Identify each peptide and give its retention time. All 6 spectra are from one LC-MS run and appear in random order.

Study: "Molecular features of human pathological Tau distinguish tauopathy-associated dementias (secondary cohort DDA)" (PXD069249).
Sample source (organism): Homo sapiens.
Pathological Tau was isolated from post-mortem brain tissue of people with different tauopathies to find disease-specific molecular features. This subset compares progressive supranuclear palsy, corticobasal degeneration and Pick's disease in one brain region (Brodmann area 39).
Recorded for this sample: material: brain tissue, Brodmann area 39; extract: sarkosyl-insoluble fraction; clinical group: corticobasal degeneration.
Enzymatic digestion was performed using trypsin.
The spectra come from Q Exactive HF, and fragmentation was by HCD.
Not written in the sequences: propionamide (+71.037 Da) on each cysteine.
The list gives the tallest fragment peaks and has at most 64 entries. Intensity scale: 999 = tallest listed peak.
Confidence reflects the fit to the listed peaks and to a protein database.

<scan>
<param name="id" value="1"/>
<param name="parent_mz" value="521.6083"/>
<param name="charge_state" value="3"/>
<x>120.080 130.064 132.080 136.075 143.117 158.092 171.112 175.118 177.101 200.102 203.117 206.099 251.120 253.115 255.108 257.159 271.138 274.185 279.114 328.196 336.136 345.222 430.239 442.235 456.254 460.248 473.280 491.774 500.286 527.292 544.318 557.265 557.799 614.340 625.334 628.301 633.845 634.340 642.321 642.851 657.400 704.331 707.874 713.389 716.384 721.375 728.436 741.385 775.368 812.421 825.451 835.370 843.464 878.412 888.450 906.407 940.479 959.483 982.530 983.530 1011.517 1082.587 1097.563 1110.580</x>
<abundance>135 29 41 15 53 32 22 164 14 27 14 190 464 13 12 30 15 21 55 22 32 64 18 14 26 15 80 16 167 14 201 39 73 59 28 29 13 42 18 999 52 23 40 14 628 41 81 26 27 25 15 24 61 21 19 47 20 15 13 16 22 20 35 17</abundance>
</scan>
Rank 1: MFGIDRDAIAQAVR
Estimated probability: 0.99
Fragment matches: 120.08 imm. F, 143.12 int(GI-CO), 158.09 y1-NH3, 171.11 int(GI), 175.12 y1, 200.10 int(AQ), 251.12 a2, 257.16 y2-NH3, 271.14 int(AQA), 274.19 y2, 279.11 b2, 328.20 y3-NH3, 336.14 b3, 345.22 y3, 442.24 int(GIDR), 456.25 y4-NH3, 473.28 y4, 491.77 y9-NH3++, 500.29 y9++, 527.29 y5-NH3, 544.32 y5, 557.80 y10++, 614.34 y11++, 633.85 y12-H2O++, 634.34 y12-NH3++, 642.85 y12++, 657.40 y6, 707.87 y13-NH3++, 716.38 y13++, 728.44 y7, 825.45 y8-H2O, 835.37 b7, 843.46 y8, 878.41 a8, 906.41 b8, 982.53 y9-NH3, 1097.56 y10-NH3
Recorded at 90.7 min

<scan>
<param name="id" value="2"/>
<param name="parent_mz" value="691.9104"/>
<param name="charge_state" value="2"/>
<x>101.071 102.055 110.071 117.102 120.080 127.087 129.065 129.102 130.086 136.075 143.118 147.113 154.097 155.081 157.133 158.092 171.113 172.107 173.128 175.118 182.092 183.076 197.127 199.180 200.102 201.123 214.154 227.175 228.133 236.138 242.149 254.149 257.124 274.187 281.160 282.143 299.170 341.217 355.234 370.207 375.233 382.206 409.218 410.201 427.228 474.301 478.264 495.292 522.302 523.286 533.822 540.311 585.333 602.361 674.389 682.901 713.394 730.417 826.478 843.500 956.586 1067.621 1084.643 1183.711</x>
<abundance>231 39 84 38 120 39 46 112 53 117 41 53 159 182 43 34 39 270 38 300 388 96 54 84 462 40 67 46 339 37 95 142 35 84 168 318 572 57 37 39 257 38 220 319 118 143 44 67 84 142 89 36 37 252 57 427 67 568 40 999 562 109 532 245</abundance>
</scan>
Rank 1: QAVQILQQVTVR
Estimated probability: 0.99
Fragment matches: 101.07 a1, 143.12 int(AV-CO), 158.09 y1-NH3, 171.11 int(AV), 172.11 a2, 173.13 int(VT-CO), 175.12 y1, 182.09 b2-H2O, 183.08 b2-NH3, 199.18 int(IL-CO), 200.10 b2, 201.12 int(VT), 214.15 int(QI-CO), 227.18 int(IL), 228.13 int(VQ), 242.15 int(QI), 257.12 int(QQ), 274.19 y2, 281.16 b3-H2O, 282.14 b3-NH3, 299.17 b3, 341.22 int(VQI), 355.23 int(QIL), 370.21 int(LQQ), 375.23 y3, 409.22 b4-H2O, 410.20 b4-NH3, 427.23 b4, 474.30 y4, 522.30 b5-H2O, 523.29 b5-NH3, 533.82 y9-H2O++, 540.31 b5, 585.33 y5-NH3, 602.36 y5, 682.90 p-H2O++, 713.39 y6-NH3, 730.42 y6, 826.48 y7-NH3, 843.50 y7, 956.59 y8, 1067.62 y9-NH3, 1084.64 y9, 1183.71 y10
Recorded at 79.2 min

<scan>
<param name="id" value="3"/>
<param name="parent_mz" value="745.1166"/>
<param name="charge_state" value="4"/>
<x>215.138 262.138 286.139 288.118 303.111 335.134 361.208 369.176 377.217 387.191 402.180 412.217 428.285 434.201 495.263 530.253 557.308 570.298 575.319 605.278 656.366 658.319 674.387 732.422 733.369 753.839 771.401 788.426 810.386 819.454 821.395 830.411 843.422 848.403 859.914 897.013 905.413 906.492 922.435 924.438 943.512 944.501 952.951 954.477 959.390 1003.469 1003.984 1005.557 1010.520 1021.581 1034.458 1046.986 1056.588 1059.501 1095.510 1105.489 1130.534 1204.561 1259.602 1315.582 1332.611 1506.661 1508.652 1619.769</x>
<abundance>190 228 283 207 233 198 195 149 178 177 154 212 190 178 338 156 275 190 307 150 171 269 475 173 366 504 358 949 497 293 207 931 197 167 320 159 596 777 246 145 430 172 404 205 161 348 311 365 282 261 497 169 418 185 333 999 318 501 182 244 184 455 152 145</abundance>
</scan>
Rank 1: KTFPTVNPSTGEVICQVAEGDKEDVDK
Estimated probability: 0.99
Fragment matches: 262.14 y2, 286.14 int(PST), 288.12 int(TGE), 303.11 int(CQ), 361.21 y3, 369.18 y10+++, 377.22 b3, 402.18 int(CQV), 412.22 int(PTVN), 557.31 b5-H2O, 575.32 b5, 605.28 y5, 656.37 b6-H2O, 674.39 b6, 733.37 y6, 753.84 y13++, 771.40 b7-NH3, 788.43 b7, 810.39 y14++, 848.40 y7, 859.91 y15++, 905.41 y8, 924.44 y16++, 952.95 y17++, 1003.47 y18++, 1034.46 y9, 1046.99 y19++, 1095.51 y20++, 1105.49 y10, 1204.56 y11, 1259.60 b12, 1315.58 y12-NH3, 1332.61 y12, 1506.66 y13, 1619.77 y14
Recorded at 87.1 min

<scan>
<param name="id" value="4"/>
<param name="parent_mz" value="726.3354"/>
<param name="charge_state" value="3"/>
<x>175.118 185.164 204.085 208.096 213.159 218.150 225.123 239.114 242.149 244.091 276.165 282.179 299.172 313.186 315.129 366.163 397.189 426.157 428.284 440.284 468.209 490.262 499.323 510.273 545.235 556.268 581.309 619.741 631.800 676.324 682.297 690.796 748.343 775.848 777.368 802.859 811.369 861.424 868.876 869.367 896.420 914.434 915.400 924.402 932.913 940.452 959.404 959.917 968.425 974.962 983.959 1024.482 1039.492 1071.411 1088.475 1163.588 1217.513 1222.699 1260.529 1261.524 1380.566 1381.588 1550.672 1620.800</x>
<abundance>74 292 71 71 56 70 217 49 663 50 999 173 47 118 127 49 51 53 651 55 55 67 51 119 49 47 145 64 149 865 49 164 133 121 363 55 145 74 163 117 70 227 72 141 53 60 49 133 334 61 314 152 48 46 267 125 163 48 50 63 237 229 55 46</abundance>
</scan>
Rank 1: LQAQDAGIYECHTPSTDTR
Estimated probability: 0.99
Fragment matches: 175.12 y1, 225.12 b2-NH3, 239.11 int(HT), 242.15 b2, 244.09 int(QD), 276.17 y2, 313.19 b3, 315.13 int(AQD), 556.27 b5, 676.32 y6, 690.80 y11++, 775.85 y13++, 777.37 y7, 802.86 y14-NH3++, 811.37 y14++, 868.88 y15++, 896.42 y8-H2O, 914.43 y8, 924.40 y16-NH3++, 932.91 y16++, 959.40 y17-H2O++, 959.92 y17-NH3++, 968.43 y17++, 1088.48 y9, 1217.51 y10, 1380.57 y11, 1550.67 y13
Recorded at 49.0 min

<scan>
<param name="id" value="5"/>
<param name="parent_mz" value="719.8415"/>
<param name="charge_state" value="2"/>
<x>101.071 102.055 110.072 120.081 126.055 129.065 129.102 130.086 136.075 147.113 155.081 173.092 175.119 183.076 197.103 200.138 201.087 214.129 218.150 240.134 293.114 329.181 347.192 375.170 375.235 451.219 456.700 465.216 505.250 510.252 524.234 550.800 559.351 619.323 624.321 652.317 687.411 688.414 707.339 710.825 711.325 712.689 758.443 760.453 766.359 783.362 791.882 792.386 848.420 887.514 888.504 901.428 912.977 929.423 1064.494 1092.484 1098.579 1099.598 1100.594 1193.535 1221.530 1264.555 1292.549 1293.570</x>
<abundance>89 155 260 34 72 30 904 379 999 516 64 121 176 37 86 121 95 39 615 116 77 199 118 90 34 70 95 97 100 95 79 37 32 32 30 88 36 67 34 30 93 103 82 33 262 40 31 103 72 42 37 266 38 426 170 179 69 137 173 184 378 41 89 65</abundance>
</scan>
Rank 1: GRYQFNYYEAK
Estimated probability: 0.99
Fragment matches: 101.07 imm. Q, 102.06 imm. E, 120.08 imm. F, 129.10 y1-H2O, 130.09 y1-NH3, 136.08 imm. Y, 147.11 y1, 173.09 int(EA-CO), 183.08 int(EA-H2O), 197.10 b2-NH3, 200.14 y2-H2O, 201.09 int(EA), 214.13 b2, 218.15 y2, 293.11 int(YE), 329.18 y3-H2O, 347.19 y3, 375.17 b6-NH3++, 456.70 b7-NH3++, 465.22 b7++, 505.25 b4, 510.25 y4, 624.32 a5, 652.32 b5, 711.33 p-NH3++, 766.36 b6, 901.43 a7, 929.42 b7, 1064.49 a8, 1092.48 b8, 1193.54 a9, 1221.53 b9
Recorded at 52.1 min

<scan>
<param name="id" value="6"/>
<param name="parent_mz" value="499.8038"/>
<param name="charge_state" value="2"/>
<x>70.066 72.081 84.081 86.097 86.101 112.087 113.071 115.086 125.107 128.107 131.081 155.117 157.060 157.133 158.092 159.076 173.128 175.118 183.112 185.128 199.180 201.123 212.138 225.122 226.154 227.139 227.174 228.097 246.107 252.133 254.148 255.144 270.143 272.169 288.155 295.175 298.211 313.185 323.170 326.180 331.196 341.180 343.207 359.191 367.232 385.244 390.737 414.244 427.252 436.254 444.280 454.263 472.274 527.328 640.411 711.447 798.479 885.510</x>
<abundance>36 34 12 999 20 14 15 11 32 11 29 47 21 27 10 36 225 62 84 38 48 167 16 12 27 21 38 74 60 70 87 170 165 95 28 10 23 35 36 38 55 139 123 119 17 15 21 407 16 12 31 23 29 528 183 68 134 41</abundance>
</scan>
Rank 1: LSSAIIAAPR
Estimated probability: 0.99
Fragment matches: 70.07 imm. P, 86.10 imm. L/I, 112.09 imm. R-NH3, 131.08 int(SA-CO), 157.13 int(AI-CO), 158.09 y1-NH3, 159.08 int(SA), 173.13 a2, 175.12 y1, 183.11 b2-H2O, 185.13 int(AI), 199.18 int(II-CO), 201.12 b2, 227.17 int(II), 228.10 int(SSA-H2O), 246.11 int(SSA), 255.14 y2-NH3, 270.14 b3-H2O, 272.17 y2, 288.16 b3, 298.21 int(AII), 326.18 y3-NH3, 331.20 a4, 341.18 b4-H2O, 343.21 y3, 359.19 b4, 385.24 int(SAII), 390.74 y8-H2O++, 414.24 y4, 444.28 a5, 454.26 b5-H2O, 472.27 b5, 527.33 y5, 640.41 y6, 711.45 y7, 798.48 y8, 885.51 y9
Recorded at 52.2 min